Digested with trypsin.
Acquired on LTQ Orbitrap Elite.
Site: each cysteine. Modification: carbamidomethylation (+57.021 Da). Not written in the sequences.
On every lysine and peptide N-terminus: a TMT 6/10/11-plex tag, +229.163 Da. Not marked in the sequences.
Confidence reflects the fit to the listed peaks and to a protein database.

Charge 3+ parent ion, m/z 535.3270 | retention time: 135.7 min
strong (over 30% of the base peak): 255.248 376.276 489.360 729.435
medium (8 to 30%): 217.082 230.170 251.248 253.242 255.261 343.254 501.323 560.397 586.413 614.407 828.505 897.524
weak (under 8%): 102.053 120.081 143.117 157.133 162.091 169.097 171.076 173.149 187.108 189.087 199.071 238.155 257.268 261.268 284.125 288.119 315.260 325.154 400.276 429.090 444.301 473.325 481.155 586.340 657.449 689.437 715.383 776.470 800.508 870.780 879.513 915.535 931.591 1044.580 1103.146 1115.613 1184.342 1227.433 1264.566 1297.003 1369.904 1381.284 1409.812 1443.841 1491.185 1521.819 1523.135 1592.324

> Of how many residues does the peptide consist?
The peptide is 11 residues long.

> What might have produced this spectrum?
ITGLDVSEALK (confidence 99%)

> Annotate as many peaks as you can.
169.097	internal-VS-H2O
187.108	internal-VS
189.087	internal-SE-CO
199.071	internal-SE-H2O
217.082	internal-SE
230.170	cleaved tag
288.119	internal-SEA
315.260	a1
343.254	b1
376.276	y1
444.301	b2
473.325	a3
489.360	y2
501.323	b3
560.397	y3
586.413	a4
614.407	b4
689.437	y4
729.435	b5
776.470	y5
800.508	a6
828.505	b6
897.524	b7-H2O
915.535	b7
1044.580	b8
1115.613	b9

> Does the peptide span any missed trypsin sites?
None were missed.

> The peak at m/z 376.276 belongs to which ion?
m/z 376.276 is due to y1, that is, the last residue (K), charge 1+.